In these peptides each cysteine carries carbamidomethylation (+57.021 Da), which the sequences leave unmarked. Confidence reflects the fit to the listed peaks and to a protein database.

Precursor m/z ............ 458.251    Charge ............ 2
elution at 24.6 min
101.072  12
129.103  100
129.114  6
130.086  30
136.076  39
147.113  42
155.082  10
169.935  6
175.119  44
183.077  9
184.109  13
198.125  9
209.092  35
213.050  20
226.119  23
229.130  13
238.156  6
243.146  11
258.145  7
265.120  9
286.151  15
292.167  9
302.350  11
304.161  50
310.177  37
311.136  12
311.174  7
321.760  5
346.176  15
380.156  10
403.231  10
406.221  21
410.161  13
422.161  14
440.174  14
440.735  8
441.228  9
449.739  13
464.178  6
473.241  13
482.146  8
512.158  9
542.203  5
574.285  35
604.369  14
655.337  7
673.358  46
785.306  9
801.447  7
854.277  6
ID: NKVTYYK
ID confidence: confident
Mods: none; Chemical formula: C43H66N10O12; Monoisotopic mass: 914.4862 Da; Share of listed intensity explained: 47%; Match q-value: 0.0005; Stretches of unproven order: none
Peak assignments: 129.103 y1-H2O, 130.086 y1-NH3, 136.076 Y immonium, 147.113 y1, 226.119 b2-NH3, 243.146 b2, 292.167 y2-H2O, 310.177 y2, 449.739 p-NH3++, 473.241 y3, 574.285 y4, 655.337 y5-H2O, 673.358 y5, 801.447 y6

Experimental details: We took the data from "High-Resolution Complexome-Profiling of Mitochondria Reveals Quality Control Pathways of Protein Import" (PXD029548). Material from Saccharomyces cerevisiae was analysed. Sample details: material: isolated mitochondria; extract: digitonin-solubilised protein complexes, blue native gel slice; fraction: gel slice 113. The sample was digested using trypsin. MS instrument: Orbitrap Exploris 480.